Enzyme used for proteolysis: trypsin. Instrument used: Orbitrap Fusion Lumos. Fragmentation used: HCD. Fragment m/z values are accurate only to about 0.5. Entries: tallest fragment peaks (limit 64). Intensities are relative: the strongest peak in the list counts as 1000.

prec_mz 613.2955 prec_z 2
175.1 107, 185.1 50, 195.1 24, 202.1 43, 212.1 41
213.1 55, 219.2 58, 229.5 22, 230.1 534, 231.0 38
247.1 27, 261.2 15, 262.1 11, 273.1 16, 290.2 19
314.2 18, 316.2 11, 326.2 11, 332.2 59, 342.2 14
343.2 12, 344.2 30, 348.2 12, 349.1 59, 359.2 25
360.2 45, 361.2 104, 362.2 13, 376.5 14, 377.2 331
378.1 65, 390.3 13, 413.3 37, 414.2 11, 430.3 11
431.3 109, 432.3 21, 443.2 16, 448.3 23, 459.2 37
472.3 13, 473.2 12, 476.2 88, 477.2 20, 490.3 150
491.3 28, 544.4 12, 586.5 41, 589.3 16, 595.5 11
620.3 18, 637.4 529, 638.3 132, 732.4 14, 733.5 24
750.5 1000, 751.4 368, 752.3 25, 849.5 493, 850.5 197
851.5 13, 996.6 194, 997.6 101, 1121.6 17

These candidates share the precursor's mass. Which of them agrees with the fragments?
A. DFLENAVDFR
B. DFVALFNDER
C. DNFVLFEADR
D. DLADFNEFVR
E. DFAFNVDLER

Candidate C.

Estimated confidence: almost certain
Assignments: y1 (175.1) | a2 (202.1) | b2-H2O (212.1) | b2-NH3 (213.1) | b2 (230.1) | y2 (290.2) | y3-NH3 (344.2) | a3 (349.1) | b3-H2O (359.2) | b3-NH3 (360.2) | y3 (361.2) | y3 M+1 (362.2) | b3 (377.2) | b3 M+1 (378.1) | a4 (448.3) | b4-NH3 (459.2) | b4 (476.2) | b4 M+1 (477.2) | y4 (490.3) | y4 M+1 (491.3) | b5 (589.3) | y5 (637.4) | y5 M+1 (638.3) | y6-NH3 (733.5) | y6 (750.5) | y6 M+1 (751.4) | y7 (849.5) | y7 M+1 (850.5) | y8 (996.6) | y8 M+1 (997.6)